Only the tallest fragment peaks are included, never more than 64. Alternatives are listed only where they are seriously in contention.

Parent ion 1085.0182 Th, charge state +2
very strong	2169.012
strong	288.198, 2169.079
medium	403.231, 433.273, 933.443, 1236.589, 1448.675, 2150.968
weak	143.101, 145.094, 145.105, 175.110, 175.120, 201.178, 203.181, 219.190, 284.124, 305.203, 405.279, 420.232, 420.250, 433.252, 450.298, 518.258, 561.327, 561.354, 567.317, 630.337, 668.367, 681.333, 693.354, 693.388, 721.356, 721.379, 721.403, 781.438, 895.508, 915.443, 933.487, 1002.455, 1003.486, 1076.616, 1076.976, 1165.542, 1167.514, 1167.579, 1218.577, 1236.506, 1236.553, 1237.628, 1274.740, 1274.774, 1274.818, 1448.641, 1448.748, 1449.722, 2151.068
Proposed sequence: (itraq8)-QQC(cam)PDAYSYAYDDLR - high, 99%
Mods: an iTRAQ 8-plex tag on the N-terminus and carbamidomethylation on C3
Formula: C87[13C]7H137N24[15N]O32S
Monoisotopic mass: 2167.9787 Da
Explained intensity: 19%
Cleavages seen: 9 of 14
Taxon: Arachis hypogaea
Neutral mass: 2168.022 Da
Order taken from the database: P4-D5, A6-Y7, S8-Y11
Fragment assignments: {"y2": 288.198, "b1": 433.273, "b5": 933.443, "y3": 403.231, "b2": 561.327, "y12": 1448.641, "b3": 721.356, "b5-H2O": 915.443, "y10": 1236.553, "y1": 175.120, "y8": 1002.455, "a1": 405.279, "y4": 518.258, "int. PDA": 284.124}

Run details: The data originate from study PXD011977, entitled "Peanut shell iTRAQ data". In terms of species, the sample is from Arachis hypogaea. Recorded for this sample: run type: fraction series; material: shell; extract: high-pH reversed-phase peptide fraction; itraq channels: mixed treatment conditions. The proteins had been digested by trypsin. Run on TripleTOF 5600.